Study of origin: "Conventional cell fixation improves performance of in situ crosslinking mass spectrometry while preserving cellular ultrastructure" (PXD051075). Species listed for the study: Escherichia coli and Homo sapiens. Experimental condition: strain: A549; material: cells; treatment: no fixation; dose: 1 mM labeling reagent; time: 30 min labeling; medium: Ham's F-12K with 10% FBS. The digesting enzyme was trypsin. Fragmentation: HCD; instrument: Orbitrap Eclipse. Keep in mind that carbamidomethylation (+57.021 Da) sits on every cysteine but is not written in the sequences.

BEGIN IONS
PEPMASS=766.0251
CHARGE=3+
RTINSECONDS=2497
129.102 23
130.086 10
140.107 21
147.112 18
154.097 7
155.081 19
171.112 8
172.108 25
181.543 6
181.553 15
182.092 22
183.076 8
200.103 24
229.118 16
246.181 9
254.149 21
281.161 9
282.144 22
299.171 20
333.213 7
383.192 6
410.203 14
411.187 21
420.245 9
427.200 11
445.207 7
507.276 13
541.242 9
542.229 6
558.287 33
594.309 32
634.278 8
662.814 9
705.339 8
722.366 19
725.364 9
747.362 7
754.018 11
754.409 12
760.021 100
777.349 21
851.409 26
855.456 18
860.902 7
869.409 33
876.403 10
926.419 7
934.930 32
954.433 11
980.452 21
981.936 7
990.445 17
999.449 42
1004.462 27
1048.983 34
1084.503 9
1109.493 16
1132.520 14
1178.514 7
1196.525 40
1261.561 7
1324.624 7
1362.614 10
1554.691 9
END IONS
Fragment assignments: 760.021 precursor-H2O 3+, 999.449 y17 2+, 1196.525 y11, 1048.983 y18 2+, 869.409 y15 2+, 934.930 y16 2+, 594.309 y6, 851.409 y8, 172.108 a2, 200.103 b2, 129.102 y1-H2O, 182.092 b2-H2O, 282.144 b3-NH3, 411.187 b4-NH3, 777.349 y14 2+, 980.452 y9, 299.171 b3, 722.366 y7, 147.112 y1, 990.445 y17-H2O 2+, 229.118 VE internal, 1109.493 y10, 410.203 b4-H2O, 507.276 y5, 954.433 b8-H2O, 427.200 EMK(+56.03)-H2O internal, 130.086 y1-NH3, 281.161 b3-H2O, 1084.503 y19 2+, 725.364 b6-H2O, 246.181 y2, 662.814 y12 2+, 420.245 y4, 541.242 b5-H2O, 183.076 b2-NH3, 171.112 AV internal, 705.339 y7-NH3, 445.207 EMK(+56.03) internal, 333.213 y3, 926.419 y16-NH3 2+, 860.902 y15-NH3 2+, 1178.514 y11-H2O, 1324.624 y12, 542.229 b5-NH3
Putative IDs: {"QAVEMK(+56.03)NDKSEEEQSSSSVK": "90%"}
Mods: propionylation on K6
Chemical formula: C92H154N26O40S
Theoretical neutral mass: 2295.0536 Da
Precursor error: -0.1 ppm
Bonds covered: 18 of 19
From protein: Heterogeneous nuclear ribonucleoproteins C1/C2 (HNRNPC, P07910)
Protein's organism: Homo sapiens
Observed mass: 2295.053 Da